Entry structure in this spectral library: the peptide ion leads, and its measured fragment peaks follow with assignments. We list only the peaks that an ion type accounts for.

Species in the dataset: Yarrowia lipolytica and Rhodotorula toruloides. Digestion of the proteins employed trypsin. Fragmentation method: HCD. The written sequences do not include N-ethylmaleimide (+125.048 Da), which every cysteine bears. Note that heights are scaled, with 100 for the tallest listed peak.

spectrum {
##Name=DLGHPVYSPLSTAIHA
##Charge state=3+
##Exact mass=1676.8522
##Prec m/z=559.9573
110.071 18 (immonium H)
136.075 30 (immonium Y)
169.133 18 (int. PV-CO)
183.148 15 (int. PL-CO)
197.128 12 (int. PV)
201.123 11 (a2+)
211.144 8 (int. PL)
227.113 48 (y2+)
235.143 25 (int. VY-CO)
263.139 8 (int. VY)
298.175 5 (int. SPL)
340.198 7 (y3+)
395.201 7 (a4+)
396.224 10 (y8-H2O++)
405.229 49 (y8++)
411.233 10 (y4+)
423.199 17 (b4+)
426.207 16 (b8-H2O++)
435.211 11 (b8++)
448.745 7 (y9++)
474.731 19 (b9-H2O++)
483.738 31 (b9++)
512.282 23 (y5+)
581.303 6 (y6-H2O+)
599.315 100 (y6+)
619.321 16 (b6+)
712.399 20 (y7+)
725.371 4 (y14++)
782.383 26 (b7+)
809.450 29 (y8+)
851.405 65 (b8-H2O+)
869.415 76 (b8+)
896.479 5 (y9+)
1079.543 7 (b10+)
}
Match probability: 0.99

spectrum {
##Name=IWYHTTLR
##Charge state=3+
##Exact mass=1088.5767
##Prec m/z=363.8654
110.071 45 (immonium H)
136.075 28 (immonium Y)
158.091 6 (y1-NH3+)
159.091 51 (immonium W)
175.118 35 (y1+)
239.113 7 (int. HT)
272.175 15 (a2+)
273.134 8 (int. YH-CO)
288.203 6 (y2+)
301.129 29 (int. YH)
305.176 77 (y5-H2O++)
314.182 85 (y5++)
386.708 41 (y6-H2O++)
389.250 40 (y3+)
395.714 25 (y6++)
472.287 7 (y4-H2O+)
479.749 13 (y7-H2O++)
480.240 74 (y7-NH3++)
487.208 11 (int. WYH)
488.754 25 (y7++)
490.298 93 (y4+)
609.347 19 (y5-H2O+)
610.331 4 (y5-NH3+)
627.357 100 (y5+)
790.420 46 (y6+)
}
Match probability: 0.99

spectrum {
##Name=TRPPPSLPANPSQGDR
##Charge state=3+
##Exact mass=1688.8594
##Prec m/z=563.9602
141.102 10 (int. PA-CO)
169.096 9 (int. PA)
175.118 13 (y1+)
238.121 4 (y4++)
241.127 5 (b2-NH3+)
258.156 9 (b2+)
283.139 20 (int. PAN)
318.678 6 (b6++)
330.158 24 (y6++)
347.170 6 (y3+)
366.218 6 (b7-H2O++)
375.214 8 (b7++)
423.741 9 (b8++)
462.715 7 (y9-NH3++)
471.225 55 (y9++)
475.226 7 (y4+)
558.283 7 (prec-NH3+++)
562.255 9 (y5+)
618.336 24 (b6-H2O+)
636.347 30 (b6+)
659.310 70 (y6+)
716.864 12 (y14++)
721.434 29 (a7+)
749.429 100 (b7+)
773.359 37 (y7+)
844.387 19 (y8+)
917.518 17 (b9+)
924.421 7 (y9-NH3+)
941.444 47 (y9+)
1031.568 15 (b10+)
}
Match probability: 0.99